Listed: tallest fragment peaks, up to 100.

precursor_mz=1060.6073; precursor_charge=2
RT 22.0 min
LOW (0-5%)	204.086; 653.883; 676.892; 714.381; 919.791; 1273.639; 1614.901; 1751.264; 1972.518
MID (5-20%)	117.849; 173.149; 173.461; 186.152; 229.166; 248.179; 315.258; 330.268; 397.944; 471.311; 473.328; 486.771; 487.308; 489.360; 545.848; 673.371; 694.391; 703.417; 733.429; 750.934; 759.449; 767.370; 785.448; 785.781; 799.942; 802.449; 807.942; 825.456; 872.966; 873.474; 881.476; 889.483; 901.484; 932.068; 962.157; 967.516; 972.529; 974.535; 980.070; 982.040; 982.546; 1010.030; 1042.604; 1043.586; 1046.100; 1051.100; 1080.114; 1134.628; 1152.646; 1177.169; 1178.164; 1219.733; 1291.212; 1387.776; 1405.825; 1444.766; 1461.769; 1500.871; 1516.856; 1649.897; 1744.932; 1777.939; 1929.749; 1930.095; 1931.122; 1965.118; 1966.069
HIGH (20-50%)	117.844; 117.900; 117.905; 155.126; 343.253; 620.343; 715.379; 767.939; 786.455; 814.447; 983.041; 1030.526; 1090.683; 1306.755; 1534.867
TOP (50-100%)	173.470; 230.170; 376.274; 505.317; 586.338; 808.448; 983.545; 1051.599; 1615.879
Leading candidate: (+229.16)-LQDEVSEK(+229.16)IDEK(+229.16)
Confidence in the match: 99%
Mods: a TMT 6/10/11-plex tag on the N-terminus, a TMT 6/10/11-plex tag on K8 and a TMT 6/10/11-plex tag on K12; Calculated monoisotopic mass: 2119.1981 Da; Precursor mass error: +0.9 ppm; Explained intensity: 60%; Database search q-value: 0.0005; Protein: LysM domain-containing protein (CTHT_0025200, G0S5W8); Residues: 88-99; Taxon: Chaetomium thermophilum
Annotation: 230.170: cleaved tag, 315.258: a1, 343.253: b1, 376.274: y1, 471.311: b2, 487.308: y2-H2O, 505.317: y2, 586.338: b3, 620.343: y3, 653.883: y7++, 694.391: b8++, 703.417: y8++, 715.379: b4, 733.429: y4, 750.934: b9++, 767.939: y9++, 786.455: a5, 799.942: b10-NH3++, 808.448: b10++, 814.447: b5, 825.456: y10++, 872.966: b11++, 873.474: b11++ isotope, 889.483: y11++, 901.484: b6, 1030.526: b7, 1051.599: precursor-H2O++, 1090.683: y5, 1219.733: y6, 1306.755: y7, 1387.776: b8, 1405.825: y8, 1500.871: b9, 1516.856: y9-H2O, 1534.867: y9, 1615.879: b10, 1649.897: y10, 1744.932: b11, 1777.939: y11

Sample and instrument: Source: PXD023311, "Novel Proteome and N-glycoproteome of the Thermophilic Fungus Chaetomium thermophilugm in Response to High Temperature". The origin of the sample is Thermochaetoides thermophila. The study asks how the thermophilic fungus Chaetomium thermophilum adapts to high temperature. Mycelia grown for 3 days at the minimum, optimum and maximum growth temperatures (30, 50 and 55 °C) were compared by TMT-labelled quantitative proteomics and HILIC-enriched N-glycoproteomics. Experimental condition: strain: CGMCC 3.17990; material: mycelium; medium: CCM medium; time: 3 days growth; temperature: 30, 50 and 55 °C mixed in one TMT set; fraction: 5. Proteins were proteolysed with trypsin. The peptide ions were fragmented by HCD; the mass spectrometer was Q Exactive Plus.